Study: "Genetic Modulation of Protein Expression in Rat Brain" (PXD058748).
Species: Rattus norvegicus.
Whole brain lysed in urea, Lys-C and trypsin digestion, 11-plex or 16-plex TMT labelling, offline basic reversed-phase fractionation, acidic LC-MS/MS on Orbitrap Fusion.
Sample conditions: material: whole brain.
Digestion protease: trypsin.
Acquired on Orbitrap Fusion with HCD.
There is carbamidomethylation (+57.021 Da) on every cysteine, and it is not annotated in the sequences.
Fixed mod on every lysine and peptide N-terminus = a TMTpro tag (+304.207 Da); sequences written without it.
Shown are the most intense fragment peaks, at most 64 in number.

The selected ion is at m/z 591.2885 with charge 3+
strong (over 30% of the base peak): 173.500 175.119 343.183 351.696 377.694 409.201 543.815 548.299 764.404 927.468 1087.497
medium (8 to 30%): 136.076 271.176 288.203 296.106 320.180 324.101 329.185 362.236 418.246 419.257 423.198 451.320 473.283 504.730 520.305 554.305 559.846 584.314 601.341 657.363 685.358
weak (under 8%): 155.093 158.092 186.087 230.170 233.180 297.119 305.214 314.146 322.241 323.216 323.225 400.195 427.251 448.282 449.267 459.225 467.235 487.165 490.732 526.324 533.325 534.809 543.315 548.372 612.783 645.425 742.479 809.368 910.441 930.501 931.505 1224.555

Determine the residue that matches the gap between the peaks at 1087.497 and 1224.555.
The gap comes to 137.058. The residue that fits is histidine (H), residue mass 137.059.

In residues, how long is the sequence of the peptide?
Peptide length = 12 residues.

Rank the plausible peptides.
GGEHCYYQGQIR (prob. 99%)

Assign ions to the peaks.
immonium Y: 136.076
y1-NH3: 158.092
y1: 175.119
int. QG: 186.087
y2-NH3: 271.176
y2: 288.203
int. CY-CO: 296.106
cleaved tag: 305.214
int. QGQ: 314.146
int. CY: 324.101
b4++: 343.183
b1: 362.236
b2: 419.257
b5++: 423.198
y4: 473.283
int. CYY: 487.165
b6++: 504.730
a3: 520.305
b3: 548.299
y5-NH3: 584.314
y5: 601.341
y9++: 612.783
a4: 657.363
b4: 685.358
y6: 764.404
y7-NH3: 910.441
y7: 927.468
y8: 1087.497
y9: 1224.555

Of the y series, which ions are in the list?
y1, y2, y4, y5, y6, y7, y8 and y9.

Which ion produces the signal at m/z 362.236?
The signal at m/z 362.236 corresponds to b1, namely the first residue (G), charge 1+.

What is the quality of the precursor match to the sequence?
Theoretical m/z = 591.2884, thus error = +0.2 ppm.